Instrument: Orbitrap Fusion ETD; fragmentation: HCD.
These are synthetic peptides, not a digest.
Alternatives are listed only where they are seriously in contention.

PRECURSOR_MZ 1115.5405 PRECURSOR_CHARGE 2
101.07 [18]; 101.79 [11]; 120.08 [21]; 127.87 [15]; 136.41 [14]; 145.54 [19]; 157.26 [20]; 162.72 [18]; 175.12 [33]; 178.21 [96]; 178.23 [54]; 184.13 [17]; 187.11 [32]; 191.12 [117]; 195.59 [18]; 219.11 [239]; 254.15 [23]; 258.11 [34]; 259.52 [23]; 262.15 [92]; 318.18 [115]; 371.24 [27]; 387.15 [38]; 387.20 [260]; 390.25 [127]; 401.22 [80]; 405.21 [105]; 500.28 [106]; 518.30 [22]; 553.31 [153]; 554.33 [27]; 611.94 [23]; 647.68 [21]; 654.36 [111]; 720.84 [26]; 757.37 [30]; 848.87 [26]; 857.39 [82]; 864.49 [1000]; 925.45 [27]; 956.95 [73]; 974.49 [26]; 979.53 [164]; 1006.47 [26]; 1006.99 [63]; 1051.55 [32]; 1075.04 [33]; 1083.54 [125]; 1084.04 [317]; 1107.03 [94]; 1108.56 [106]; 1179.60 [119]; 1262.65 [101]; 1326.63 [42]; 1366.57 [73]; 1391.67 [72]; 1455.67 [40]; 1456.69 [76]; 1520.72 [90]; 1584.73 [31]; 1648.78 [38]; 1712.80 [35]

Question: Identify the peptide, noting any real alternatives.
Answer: AFVSIQEEM[+15.9949]AEDPLTYKSR, 0.99

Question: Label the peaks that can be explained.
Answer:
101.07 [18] [imm. Q]; 101.79 [11] [n/a]; 120.08 [21] [imm. F]; 127.87 [15] [n/a]; 136.41 [14] [n/a]; 145.54 [19] [n/a]; 157.26 [20] [n/a]; 162.72 [18] [n/a]; 175.12 [33] [y1]; 178.21 [96] [n/a]; 178.23 [54] [n/a]; 184.13 [17] [n/a]; 187.11 [32] [int VS]; 191.12 [117] [a2]; 195.59 [18] [n/a]; 219.11 [239] [b2]; 254.15 [23] [n/a]; 258.11 [34] [int QE]; 259.52 [23] [n/a]; 262.15 [92] [y2]; 318.18 [115] [b3]; 371.24 [27] [n/a]; 387.15 [38] [int QEE]; 387.20 [260] [b4-H2O]; 390.25 [127] [y3]; 401.22 [80] [n/a]; 405.21 [105] [b4]; 500.28 [106] [b5-H2O]; 518.30 [22] [b5]; 553.31 [153] [y4]; 554.33 [27] [n/a]; 611.94 [23] [n/a]; 647.68 [21] [n/a]; 654.36 [111] [y5]; 720.84 [26] [n/a]; 757.37 [30] [n/a]; 848.87 [26] [n/a]; 857.39 [82] [n/a]; 864.49 [1000] [y7]; 925.45 [27] [n/a]; 956.95 [73] [y16++]; 974.49 [26] [n/a]; 979.53 [164] [y8]; 1006.47 [26] [n/a]; 1006.99 [63] [n/a]; 1051.55 [32] [n/a]; 1075.04 [33] [n/a]; 1083.54 [125] [p-CH4SO++]; 1084.04 [317] [p-CH4SO++ isotope]; 1107.03 [94] [p-NH3++]; 1108.56 [106] [y9]; 1179.60 [119] [y10]; 1262.65 [101] [y11-CH4SO]; 1326.63 [42] [y11]; 1366.57 [73] [b12]; 1391.67 [72] [y12-CH4SO]; 1455.67 [40] [y12]; 1456.69 [76] [n/a]; 1520.72 [90] [y13-CH4SO]; 1584.73 [31] [y13]; 1648.78 [38] [y14-CH4SO]; 1712.80 [35] [n/a]

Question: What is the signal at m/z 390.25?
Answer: mz=390.25; ion=y3; description=the last 3 residues (KSR), charge 1+

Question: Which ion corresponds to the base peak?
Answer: m/z 864.49 is due to y7, that is, the last 7 residues (PLTYKSR), charge 1+.

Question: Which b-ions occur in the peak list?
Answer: b2, b3, b4, b5 and b12.